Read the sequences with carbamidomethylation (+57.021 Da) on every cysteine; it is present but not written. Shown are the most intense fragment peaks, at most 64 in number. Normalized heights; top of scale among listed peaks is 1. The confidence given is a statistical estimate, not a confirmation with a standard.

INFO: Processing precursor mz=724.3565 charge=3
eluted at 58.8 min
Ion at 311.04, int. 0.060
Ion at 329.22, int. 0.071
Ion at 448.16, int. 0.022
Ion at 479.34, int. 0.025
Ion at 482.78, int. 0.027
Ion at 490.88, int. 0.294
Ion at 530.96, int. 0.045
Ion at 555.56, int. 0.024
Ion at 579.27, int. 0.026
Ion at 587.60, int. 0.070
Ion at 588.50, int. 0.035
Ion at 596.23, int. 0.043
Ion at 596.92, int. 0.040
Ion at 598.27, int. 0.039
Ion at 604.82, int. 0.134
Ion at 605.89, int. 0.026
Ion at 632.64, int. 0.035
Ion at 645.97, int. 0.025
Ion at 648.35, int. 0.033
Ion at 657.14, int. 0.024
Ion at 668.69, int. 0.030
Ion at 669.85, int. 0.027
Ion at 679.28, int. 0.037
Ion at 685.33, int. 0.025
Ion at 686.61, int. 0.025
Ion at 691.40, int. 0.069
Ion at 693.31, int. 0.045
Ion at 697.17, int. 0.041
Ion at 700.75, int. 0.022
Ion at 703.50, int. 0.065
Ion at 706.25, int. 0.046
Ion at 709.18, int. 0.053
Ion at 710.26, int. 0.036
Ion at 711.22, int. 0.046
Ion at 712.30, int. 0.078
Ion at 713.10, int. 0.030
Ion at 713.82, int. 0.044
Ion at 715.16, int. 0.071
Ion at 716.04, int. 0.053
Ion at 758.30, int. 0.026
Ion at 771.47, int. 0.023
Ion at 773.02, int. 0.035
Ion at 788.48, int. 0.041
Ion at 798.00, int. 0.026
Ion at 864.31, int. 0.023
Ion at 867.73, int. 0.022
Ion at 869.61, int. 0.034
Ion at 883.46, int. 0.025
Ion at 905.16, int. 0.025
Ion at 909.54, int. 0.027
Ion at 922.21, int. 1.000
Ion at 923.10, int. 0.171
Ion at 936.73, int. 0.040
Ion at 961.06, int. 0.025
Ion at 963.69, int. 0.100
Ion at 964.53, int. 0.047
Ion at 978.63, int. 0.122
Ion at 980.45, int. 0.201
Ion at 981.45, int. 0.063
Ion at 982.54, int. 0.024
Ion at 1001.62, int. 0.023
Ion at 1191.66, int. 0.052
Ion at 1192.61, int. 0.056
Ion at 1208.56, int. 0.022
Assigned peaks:
- 329.22: b3
- 490.88: y8²⁺
- 598.27: y4
- 604.82: y10²⁺
- 883.46: y7
- 922.21: y16²⁺
- 963.69: b9
- 964.53: b9 13C
- 978.63: y17²⁺
- 980.45: y8
- 981.45: y8 13C
- 1191.66: b11
- 1208.56: y10
Putative peptide: NTIPVTHEAPMPGDLFM(+15.99)ER (secure, 99%)
PTMs: oxidation on M17; Molecular formula: C94H147N25O30S2; Share of listed intensity explained: 52%; Cleavages seen: 6 of 18; Measured neutral mass: 2170.048 Da; Stretches of unproven order: N1-T2, P4-A9, P10-M11, G13-L15, F16-R19

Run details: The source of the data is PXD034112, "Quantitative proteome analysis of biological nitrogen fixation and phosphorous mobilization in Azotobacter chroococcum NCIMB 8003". Sample conditions: organism: Azotobacter chroococcum; strain: NCIMB 8003; material: cells. Digest: trypsin. Mass spectrometer Orbitrap Fusion, fragmentation CID. Fragments were measured at unit resolution, so match them within 0.5 m/z.